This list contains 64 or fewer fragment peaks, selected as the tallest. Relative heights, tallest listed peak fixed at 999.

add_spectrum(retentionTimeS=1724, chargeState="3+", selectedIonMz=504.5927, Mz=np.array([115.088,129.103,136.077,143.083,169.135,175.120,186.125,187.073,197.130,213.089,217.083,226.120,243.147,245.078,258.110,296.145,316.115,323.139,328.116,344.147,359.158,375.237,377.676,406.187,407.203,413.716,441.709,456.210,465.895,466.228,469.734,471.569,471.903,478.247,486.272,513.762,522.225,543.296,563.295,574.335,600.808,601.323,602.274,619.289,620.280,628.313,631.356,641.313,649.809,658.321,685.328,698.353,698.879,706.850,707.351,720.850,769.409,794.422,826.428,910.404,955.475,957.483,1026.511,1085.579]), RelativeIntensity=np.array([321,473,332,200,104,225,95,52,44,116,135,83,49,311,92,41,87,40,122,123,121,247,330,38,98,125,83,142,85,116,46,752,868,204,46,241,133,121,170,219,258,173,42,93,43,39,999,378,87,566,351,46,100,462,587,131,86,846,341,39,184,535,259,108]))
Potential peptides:
1. VPN(deam)DKYYGAQTVR, high, 99%
Modifications: deamidation on N3 | Monoisotopic mass: 1510.7416 Da | Mass error: +9.7 ppm | Explained intensity: 57% | Bonds covered: 10 of 12 | From protein: Fumarate hydratase, mitochondrial (FH, P07954) | Position in protein: 62-74 | Residues whose order the peaks leave open: A9-Q10, T11-V12
Assigned peaks: y6 at 631.356, y12+++ isotope at 471.903, y7 at 794.422, y12+++ at 471.569, y12++ isotope at 707.351, y11++ at 658.321, y8 at 957.483, y12++ at 706.850, imm. Y at 136.077, y10++ at 600.808, y3 at 375.237, y1 at 175.120, y5 at 574.335, int. PN(deam)DK at 456.210, int. N(deam)DKY at 522.225, int. PN(deam)D at 328.116, int. N(deam)DK at 359.158, y9++ at 543.296, y9 at 1085.579, a2 at 169.135, y11-NH3++ at 649.809, y4-H2O++ at 243.147, y4-NH3 at 486.272, b2 at 197.130

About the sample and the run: Source organism: Homo sapiens. Peptides were produced with trypsin as the protease. Fragmentation was done with HCD.